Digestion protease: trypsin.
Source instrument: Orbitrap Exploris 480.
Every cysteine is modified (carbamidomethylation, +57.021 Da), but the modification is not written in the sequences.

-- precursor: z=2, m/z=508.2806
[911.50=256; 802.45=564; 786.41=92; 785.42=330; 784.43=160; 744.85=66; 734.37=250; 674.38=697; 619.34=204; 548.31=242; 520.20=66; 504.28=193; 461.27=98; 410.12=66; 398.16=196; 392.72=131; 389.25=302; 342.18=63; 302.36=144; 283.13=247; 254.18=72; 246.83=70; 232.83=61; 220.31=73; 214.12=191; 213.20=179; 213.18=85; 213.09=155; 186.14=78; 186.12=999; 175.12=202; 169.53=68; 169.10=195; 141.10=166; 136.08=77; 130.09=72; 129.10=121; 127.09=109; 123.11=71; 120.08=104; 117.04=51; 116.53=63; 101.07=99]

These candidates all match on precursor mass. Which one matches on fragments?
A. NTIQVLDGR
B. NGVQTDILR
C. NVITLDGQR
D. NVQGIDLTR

Result: D, NVQGIDLTR. How many b and y ions does each candidate match? 2 for A, 1 for B, 3 for C and 7 for D.

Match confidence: 99%
What each peak is:
imm(Q): 101.07
y1: 175.12
a2: 186.12
b2: 214.12
b3: 342.18
y3: 389.25
y7-H2O++: 392.72
y4: 504.28
y6: 674.38
y7-H2O: 784.43
y7-NH3: 785.42
y7: 802.45